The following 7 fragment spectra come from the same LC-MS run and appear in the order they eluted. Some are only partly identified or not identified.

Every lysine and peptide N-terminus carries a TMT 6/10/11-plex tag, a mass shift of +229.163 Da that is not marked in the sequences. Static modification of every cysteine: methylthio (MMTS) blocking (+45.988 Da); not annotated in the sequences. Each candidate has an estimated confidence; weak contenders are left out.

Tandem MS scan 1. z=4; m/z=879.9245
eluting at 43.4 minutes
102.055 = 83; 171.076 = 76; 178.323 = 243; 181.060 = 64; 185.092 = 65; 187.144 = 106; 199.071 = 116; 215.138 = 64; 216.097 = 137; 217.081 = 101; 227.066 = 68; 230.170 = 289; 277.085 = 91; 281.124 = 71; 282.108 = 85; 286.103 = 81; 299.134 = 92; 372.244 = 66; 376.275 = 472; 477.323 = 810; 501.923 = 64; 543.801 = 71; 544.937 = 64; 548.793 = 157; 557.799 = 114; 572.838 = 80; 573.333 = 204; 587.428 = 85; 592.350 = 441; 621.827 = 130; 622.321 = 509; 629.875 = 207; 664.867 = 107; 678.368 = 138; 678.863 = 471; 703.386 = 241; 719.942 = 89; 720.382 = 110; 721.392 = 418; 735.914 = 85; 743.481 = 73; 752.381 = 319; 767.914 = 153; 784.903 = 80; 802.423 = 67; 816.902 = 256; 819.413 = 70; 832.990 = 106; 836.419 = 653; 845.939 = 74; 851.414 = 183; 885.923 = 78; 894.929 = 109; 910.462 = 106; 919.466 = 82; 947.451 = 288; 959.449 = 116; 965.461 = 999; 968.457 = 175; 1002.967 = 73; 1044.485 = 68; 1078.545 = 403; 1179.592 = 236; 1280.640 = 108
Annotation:
y1 +K 376.275
y2 +T 477.323
y3 +D 592.350
y4 +E 721.392
y5 +D 836.419
y6 +E 965.461
y7 +I 1078.545
y8 +T 1179.592
y9 +T 1280.640
b1 +K 587.428
b6 2+ 557.799
b7 2+ +Q 621.827
b8 2+ +L 678.368
y4-H2O 703.386
y6-H2O 947.451
b3-H3PO4 743.481
b3-H3PO4 2+ 372.244
b6-H2O 2+ 548.793
b7-H3PO4 2+ 572.838
b11-NH3 2+ 851.414
b12-NH3 2+ 894.929
b13-NH3 2+ 959.449
b14-NH3 2+ 1002.967
internal-TI-CO 187.144
internal-ES-H2O 199.071
internal-TI 215.138
internal-TN 216.097
internal-ES 217.081
internal-M[+15.9949]E 277.085
imm. E 102.055
intact tag 230.170
Call: KSS[+79.9663]SSVQLM[+15.9949]ESSESTNTTIEDEDTK (prob. 0.45); alternatively KS[+79.9663]SSSVQLM[+15.9949]ESSESTNTTIEDEDTK (prob. 0.40); alternatively KSSSS[+79.9663]VQLM[+15.9949]ESSESTNTTIEDEDTK (prob. 0.05); alternatively KSSS[+79.9663]SVQLM[+15.9949]ESSESTNTTIEDEDTK (prob. 0.05)
Positional isomers that this scan does not fully resolve.

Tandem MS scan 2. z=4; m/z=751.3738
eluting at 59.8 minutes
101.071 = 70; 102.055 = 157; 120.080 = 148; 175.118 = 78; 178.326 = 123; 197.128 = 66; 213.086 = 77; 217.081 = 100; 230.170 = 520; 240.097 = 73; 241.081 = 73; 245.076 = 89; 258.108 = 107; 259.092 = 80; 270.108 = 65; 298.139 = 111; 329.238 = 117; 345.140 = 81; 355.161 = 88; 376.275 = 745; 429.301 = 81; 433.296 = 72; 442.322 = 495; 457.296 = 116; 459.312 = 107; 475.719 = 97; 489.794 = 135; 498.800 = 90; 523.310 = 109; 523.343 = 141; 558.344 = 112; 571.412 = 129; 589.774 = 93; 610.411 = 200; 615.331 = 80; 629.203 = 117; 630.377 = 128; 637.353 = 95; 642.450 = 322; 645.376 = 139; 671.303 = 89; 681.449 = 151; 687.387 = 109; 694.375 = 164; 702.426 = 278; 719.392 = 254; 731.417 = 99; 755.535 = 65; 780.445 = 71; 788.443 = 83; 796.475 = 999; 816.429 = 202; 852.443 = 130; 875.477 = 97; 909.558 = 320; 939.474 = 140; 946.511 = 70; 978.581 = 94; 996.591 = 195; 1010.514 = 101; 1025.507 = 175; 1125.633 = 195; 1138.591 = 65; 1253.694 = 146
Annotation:
y1 +K 376.275
y2 +M[+15.9949] 523.310
y3 +N 637.353
y4 +G 694.375
y6 +GT 852.443
y7 +S 939.474
y8 +A 1010.514
b1 +V 329.238
b2 +I 442.322
b4 +PA 610.411
b5 +A 681.449
b6 +D 796.475
b7 +L 909.558
b8 +S 996.591
b9 +E 1125.633
b10 +Q 1253.694
y2-CH4SO 459.312
y4-CH4SO 630.377
y6-CH4SO 788.443
y7-CH4SO 875.477
y8-CH4SO 946.511
b8-H2O 978.581
internal-SE 217.081
internal-EQ-H2O 240.097
internal-EQ 258.108
internal-SEQ 345.140
internal-PAAD 355.161
imm. Q 101.071
imm. E 102.055
intact tag 230.170
Call: VIPAADLSEQIS[+79.9663]TAGTEASGTGNM[+15.9949]K (prob. 0.50); alternatively VIPAADLSEQIST[+79.9663]AGTEASGTGNM[+15.9949]K (prob. 0.25); alternatively VIPAADLSEQISTAGT[+79.9663]EASGTGNM[+15.9949]K (prob. 0.20)
Positional isomers that this scan does not fully resolve.

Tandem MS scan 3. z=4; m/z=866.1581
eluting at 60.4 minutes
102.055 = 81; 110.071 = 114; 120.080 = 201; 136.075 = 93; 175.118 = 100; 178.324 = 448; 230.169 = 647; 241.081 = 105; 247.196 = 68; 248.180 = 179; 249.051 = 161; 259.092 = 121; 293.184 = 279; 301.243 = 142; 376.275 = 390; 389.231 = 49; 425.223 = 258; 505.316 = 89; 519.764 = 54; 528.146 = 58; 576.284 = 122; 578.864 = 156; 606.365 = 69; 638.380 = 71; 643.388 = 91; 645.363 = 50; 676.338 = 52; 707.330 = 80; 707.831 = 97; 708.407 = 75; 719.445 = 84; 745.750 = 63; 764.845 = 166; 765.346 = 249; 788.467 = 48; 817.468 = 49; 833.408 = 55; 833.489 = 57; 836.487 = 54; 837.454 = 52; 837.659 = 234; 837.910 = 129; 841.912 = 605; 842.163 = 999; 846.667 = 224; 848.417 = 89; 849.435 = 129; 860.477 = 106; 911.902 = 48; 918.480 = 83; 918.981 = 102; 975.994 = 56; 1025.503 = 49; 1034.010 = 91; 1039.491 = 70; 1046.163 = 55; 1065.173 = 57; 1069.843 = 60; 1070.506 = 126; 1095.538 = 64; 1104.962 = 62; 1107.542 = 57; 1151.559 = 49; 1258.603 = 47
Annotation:
y1 +K 376.275
y2 +E 505.316
y3 +T 606.365
y4 +I 719.445
b6 849.435
b6 2+ 425.223
b9 +TSN 1151.559
b9 2+ 576.284
b11 2+ +FD 707.330
b12 2+ +D 764.845
y5-H3PO4 788.467
y8-H3PO4 2+ 578.864
y9-H3PO4 2+ 643.388
y13-H3PO4 2+ 918.480
y14-H3PO4 2+ 975.994
imm. E 102.055
imm. F 120.080
imm. Y 136.075
intact tag 230.169
b11 2+ M+1 707.831
b12 2+ M+1 765.346
y13-H3PO4 2+ M+1 918.981
Call: FRGSGDTSNFDDYEEEEIRVS[+79.9663]ITEK (prob. 0.90)
Modifications: phosphorylation on S21; Error: -1.3 ppm; Order not fixed by the main ion series: F1-D6, T7-N9, F10-D11, Y13-S21

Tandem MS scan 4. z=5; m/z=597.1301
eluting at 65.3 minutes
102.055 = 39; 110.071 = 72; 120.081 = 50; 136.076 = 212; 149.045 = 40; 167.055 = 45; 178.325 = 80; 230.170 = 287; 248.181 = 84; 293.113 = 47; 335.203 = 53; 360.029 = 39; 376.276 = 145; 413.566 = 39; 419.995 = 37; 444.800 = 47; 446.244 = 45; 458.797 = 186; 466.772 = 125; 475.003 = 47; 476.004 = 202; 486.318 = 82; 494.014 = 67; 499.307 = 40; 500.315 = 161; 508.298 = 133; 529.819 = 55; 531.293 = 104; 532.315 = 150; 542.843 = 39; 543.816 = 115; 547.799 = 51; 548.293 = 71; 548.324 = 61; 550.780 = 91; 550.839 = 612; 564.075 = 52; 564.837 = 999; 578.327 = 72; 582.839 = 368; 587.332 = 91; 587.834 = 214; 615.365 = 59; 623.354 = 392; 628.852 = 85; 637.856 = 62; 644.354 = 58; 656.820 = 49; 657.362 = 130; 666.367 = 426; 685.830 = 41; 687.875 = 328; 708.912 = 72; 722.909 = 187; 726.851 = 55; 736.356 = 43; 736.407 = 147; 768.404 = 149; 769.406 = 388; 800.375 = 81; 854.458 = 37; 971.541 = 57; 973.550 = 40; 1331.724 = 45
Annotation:
y1 +K 376.276
y3 +GD 548.324
y6 2+ +LRD 466.772
y7 2+ +E 531.293
y8 2+ +L 587.834
y9 2+ +A 623.354
y10 2+ +E 687.875
y11 2+ +Y 769.406
y13 2+ +GI 854.458
b8 2+ 508.298
b9 2+ +A 543.816
b10 2+ +S 587.332
b11 2+ +T 637.856
b12 +G 1331.724
b12 2+ 666.367
b13 2+ +I 722.909
b10-H2O 2+ 578.327
b11-H2O 2+ 628.852
b12-H2O 2+ 657.362
internal-YE 293.113
imm. E 102.055
imm. F 120.081
imm. Y 136.076
intact tag 230.170
Call: FRAAVPSGASTGIYEALELRDGDK (prob. 0.99)
Modifications: only the fixed ones; Error: +3.9 ppm; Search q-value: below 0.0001; Order not fixed by the main ion series: F1-G8, L19-D21, G22-D23

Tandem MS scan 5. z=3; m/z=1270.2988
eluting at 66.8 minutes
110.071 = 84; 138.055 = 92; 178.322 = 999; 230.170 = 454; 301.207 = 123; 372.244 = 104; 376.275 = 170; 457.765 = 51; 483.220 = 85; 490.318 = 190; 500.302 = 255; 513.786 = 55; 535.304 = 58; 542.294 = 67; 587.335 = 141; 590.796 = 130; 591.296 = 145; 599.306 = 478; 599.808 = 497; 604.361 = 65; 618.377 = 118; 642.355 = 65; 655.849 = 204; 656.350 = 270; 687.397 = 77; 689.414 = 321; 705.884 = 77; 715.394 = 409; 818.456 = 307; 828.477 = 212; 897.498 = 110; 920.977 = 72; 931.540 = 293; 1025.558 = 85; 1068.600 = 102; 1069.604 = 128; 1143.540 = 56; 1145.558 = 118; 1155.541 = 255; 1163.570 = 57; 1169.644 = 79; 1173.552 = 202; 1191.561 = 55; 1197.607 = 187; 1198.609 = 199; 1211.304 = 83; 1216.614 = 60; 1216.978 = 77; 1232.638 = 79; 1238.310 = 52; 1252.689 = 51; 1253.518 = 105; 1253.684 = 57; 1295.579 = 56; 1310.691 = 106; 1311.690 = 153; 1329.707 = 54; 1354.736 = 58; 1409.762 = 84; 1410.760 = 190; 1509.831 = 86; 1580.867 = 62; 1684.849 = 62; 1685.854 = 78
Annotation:
y1 +K 376.275
y2 +N 490.318
y3 +Q 618.377
y4 +A 689.414
y5 +E 818.456
y6 +L 931.540
y7 +H 1068.600
y8 +T 1169.644
b1 +A 301.207
b2 +A 372.244
b3 +Q 500.302
b4 +S 587.335
b5 +Q 715.394
b6 +L 828.477
b10 1295.579
y6-NH3 2+ 457.765
y9-CH4SO 1252.689
b7-H3PO4 897.498
b8-H3PO4 1025.558
b10-H3PO4 1197.607
b11-H3PO4 1310.691
b12-H3PO4 1409.762
a5 687.397
imm. H 110.071
intact tag 230.170
y7 M+1 1069.604
b10-H3PO4 M+1 1198.609
y9-CH4SO M+1 1253.684
b11-H3PO4 M+1 1311.690
Call: AAQSQLS[+79.9663]QGDLVVAIDGVNTDTM[+15.9949]THLEAQNK (prob. 0.99)
Modifications: phosphorylation on S7 and oxidation on M23; Error: -0.3 ppm; Order not fixed by the main ion series: S7-D10, L11-M23

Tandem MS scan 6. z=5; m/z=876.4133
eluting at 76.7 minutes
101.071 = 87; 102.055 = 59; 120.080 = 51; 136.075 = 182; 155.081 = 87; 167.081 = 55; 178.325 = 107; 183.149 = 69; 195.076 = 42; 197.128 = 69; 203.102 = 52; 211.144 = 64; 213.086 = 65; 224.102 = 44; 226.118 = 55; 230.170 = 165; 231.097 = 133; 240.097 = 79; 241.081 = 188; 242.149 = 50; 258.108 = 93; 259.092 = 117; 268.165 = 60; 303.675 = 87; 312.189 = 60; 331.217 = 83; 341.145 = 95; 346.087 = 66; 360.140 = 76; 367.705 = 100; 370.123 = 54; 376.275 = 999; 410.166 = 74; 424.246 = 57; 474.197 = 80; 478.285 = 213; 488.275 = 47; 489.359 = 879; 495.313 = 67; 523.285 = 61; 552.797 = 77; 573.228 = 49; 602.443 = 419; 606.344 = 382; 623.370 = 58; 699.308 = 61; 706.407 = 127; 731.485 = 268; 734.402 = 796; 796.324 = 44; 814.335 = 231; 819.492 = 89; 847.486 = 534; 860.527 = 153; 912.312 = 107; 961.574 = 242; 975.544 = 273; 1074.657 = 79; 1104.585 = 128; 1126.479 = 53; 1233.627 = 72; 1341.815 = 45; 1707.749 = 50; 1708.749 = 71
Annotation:
y1 +K 376.275
y2 +I 489.359
y3 +L 602.443
y4 +E 731.485
y5 +E 860.527
y6 +T 961.574
y7 +L 1074.657
y10 +GPL 1341.815
b1 +T 331.217
b2 +F 478.285
b3 +Q 606.344
b4 +Q 734.402
b5 +I 847.486
b6 +Q 975.544
b7 +E 1104.585
b8 +E 1233.627
b12 1707.749
a4 706.407
a5 819.492
internal-PG 155.081
internal-PL-CO 183.149
internal-TE-CO 203.102
internal-PL 211.144
internal-DP 213.086
internal-PQ 226.118
internal-TE 231.097
internal-QE-H2O 240.097
internal-EE-H2O 241.081
internal-QI 242.149
internal-QE 258.108
internal-EE 259.092
internal-GPL 268.165
internal-PQD 341.145
internal-DDD 346.087
internal-TEE 360.140
internal-PSAGPL 523.285
imm. Q 101.071
imm. E 102.055
imm. F 120.080
imm. Y 136.075
intact tag 230.170
b12 M+1 1708.749
Call: TFQQIQEEEDDDYPGSYS[+79.9663]PQDPSAGPLLTEELIK (prob. 0.55); alternatively TFQQIQEEEDDDYPGS[+79.9663]YSPQDPSAGPLLTEELIK (prob. 0.15); alternatively TFQQIQEEEDDDYPGSYSPQDPS[+79.9663]AGPLLTEELIK (prob. 0.10); alternatively TFQQIQEEEDDDYPGSY[+79.9663]SPQDPSAGPLLTEELIK (prob. 0.10)
Positional isomers that this scan does not fully resolve.

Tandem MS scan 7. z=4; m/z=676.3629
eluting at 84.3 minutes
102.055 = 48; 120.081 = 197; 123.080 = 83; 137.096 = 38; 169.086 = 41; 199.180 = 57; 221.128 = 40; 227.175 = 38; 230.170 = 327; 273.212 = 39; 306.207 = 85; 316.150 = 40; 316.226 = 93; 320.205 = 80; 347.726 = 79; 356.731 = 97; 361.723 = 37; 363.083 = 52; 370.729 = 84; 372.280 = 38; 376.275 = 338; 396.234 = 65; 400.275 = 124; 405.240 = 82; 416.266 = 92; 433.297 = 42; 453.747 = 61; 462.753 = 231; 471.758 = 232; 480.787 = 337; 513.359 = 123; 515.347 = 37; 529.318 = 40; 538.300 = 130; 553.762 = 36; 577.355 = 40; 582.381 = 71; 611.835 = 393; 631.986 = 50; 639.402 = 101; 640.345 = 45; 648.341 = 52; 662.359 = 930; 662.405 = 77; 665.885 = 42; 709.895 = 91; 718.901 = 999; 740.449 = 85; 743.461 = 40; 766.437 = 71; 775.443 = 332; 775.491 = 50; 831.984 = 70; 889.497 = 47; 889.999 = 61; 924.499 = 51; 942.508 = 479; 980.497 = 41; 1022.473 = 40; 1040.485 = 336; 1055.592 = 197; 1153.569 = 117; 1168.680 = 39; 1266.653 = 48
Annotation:
y1 +K 376.275
y3 2+ +VR 316.226
y5 2+ +AE 416.266
y6 2+ +E 480.787
y7 2+ +D 538.300
y8 2+ +F 611.835
y9 2+ +T 662.359
y10 2+ +L 718.901
y11 2+ +L 775.443
y12 2+ +L 831.984
y13 2+ +D 889.497
b2 +GI 400.275
b3 +L 513.359
b8 1040.485
b9 +L 1153.569
b10 +L 1266.653
y2-NH3 515.347
y4-NH3 743.461
y10-H2O 2+ 709.895
y11-H2O 2+ 766.437
y14-NH3 2+ 924.499
b4-H3PO4 582.381
b5-H3PO4 639.402
b6-H3PO4 740.449
b8-H3PO4 942.508
b8-H2O 1022.473
b9-H3PO4 1055.592
b10-H3PO4 1168.680
a2 372.280
internal-IL-CO 199.180
internal-IL 227.175
internal-SDL 316.150
imm. E 102.055
imm. F 120.081
intact tag 230.170
y13 2+ M+1 889.999
Call: GILS[+79.9663]GTSDLLLTFDEAEVRK (prob. 0.95)
Modifications: phosphorylation on S4; Error: -4.4 ppm; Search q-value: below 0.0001; Order not fixed by the main ion series: G1-I2, S4-S7, A16-E17, V18-R19

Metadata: The sample is from Mus musculus. Sample conditions: strain: C57BL/6J; material: quadriceps muscle; extract: TiO2 phosphopeptide enrichment (acetyl-lysine flow-through); sex: female; mixed groups: young, aged, aged + Corylin, pooled reference. The proteins had been digested by trypsin. Spectrometer: Orbitrap Fusion Lumos.